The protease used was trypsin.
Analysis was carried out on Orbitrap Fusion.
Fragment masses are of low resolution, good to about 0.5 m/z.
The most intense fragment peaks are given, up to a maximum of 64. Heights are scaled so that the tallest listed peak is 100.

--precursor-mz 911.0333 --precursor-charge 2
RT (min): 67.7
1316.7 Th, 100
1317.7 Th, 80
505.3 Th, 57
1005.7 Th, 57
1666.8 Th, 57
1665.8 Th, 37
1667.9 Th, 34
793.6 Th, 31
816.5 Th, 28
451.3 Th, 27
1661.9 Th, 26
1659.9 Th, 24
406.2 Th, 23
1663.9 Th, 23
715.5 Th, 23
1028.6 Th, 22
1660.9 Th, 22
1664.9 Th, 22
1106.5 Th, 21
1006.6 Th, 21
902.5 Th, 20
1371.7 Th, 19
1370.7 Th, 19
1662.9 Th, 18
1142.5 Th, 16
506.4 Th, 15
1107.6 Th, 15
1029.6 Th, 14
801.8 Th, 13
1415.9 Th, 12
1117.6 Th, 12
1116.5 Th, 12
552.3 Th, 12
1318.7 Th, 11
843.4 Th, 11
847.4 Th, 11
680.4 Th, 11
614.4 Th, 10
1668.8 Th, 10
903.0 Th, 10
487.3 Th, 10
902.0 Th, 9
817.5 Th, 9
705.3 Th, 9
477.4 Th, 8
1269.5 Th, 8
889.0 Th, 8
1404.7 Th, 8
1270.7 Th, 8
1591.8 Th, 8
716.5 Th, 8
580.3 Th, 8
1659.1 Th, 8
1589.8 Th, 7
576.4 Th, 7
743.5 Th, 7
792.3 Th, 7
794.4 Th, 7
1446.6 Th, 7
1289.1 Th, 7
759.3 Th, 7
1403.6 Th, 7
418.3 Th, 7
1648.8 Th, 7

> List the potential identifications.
{"(tmtpro)-TVPITPDNVEK(tmtpro)": "very high, 99%"}

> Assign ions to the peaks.
y9+ 1316.7, y9+ isotope 1317.7, b2+ 505.3, y6+ 1005.7, y4+ 793.6, b5+ 816.5, y1+ 451.3, b1+ 406.2, b4+ 715.5, b7+ 1028.6, y7+ 1106.5, y6+ isotope 1006.6, b10+ isotope 1371.7, b10+ 1370.7, b8+ 1142.5, b2+ isotope 506.4, y7+ isotope 1107.6, b7+ isotope 1029.6, y10+ 1415.9, b2-H2O+ 487.3, prec-H2O++ 902.0, b5+ isotope 817.5, a2+ 477.4, b4+ isotope 716.5, y2+ 580.3, y4+ isotope 794.4

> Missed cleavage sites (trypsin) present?
It has none.

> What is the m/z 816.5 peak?
For m/z 816.5, the assignment is b5+: the first 5 residues (TVPIT), charge 1+.

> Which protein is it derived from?
Kelch-like protein 10 (KLHL10, G7NIJ7), residues 101 to 111.